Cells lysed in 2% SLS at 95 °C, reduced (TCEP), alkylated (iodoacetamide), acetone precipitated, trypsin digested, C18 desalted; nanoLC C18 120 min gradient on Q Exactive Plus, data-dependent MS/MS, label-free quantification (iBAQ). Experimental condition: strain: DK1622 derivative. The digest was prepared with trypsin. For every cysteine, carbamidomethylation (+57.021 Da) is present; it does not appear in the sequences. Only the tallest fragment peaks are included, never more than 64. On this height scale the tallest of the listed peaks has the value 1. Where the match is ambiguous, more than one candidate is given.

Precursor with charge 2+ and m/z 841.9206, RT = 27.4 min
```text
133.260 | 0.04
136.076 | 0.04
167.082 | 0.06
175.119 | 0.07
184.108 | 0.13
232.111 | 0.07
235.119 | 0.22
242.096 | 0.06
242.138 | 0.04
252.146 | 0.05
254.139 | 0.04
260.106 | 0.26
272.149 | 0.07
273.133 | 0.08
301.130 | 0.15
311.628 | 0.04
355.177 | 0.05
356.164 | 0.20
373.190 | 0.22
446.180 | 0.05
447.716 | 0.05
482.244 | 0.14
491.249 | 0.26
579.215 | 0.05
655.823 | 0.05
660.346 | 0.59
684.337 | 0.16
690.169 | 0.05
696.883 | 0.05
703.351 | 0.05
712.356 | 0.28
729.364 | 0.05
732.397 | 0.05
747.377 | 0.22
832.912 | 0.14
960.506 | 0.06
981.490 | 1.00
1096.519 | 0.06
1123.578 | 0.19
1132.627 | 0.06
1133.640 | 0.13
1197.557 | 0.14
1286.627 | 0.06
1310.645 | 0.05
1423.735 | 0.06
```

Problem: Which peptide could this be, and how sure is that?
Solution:
  QMLLTDPHSPPQYR (99%)

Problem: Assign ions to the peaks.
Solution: imm Y 136.076, y1 175.119, a2 232.111, internal PH 235.119, b2-18 242.096, b2 260.106, b3-18 355.177, b3-17 356.164, b3 373.190, y8-18^2+ 482.244, y8^2+ 491.249, y11^2+ 655.823, y5 660.346, b6-18 684.337, y6-18 729.364, y6 747.377, prec-18^2+ 832.912, y8 981.490, y9 1096.519, y10 1197.557, y11 1310.645, y12 1423.735

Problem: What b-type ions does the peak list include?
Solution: b2 and b3.

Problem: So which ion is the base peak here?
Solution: The signal at m/z 981.490 is annotated y8: the last 8 residues (PHSPPQYR), charge 1+.

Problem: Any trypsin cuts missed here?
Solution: None.

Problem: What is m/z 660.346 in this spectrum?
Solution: It is y5 at m/z 660.346: the last 5 residues (PPQYR), charge 1+.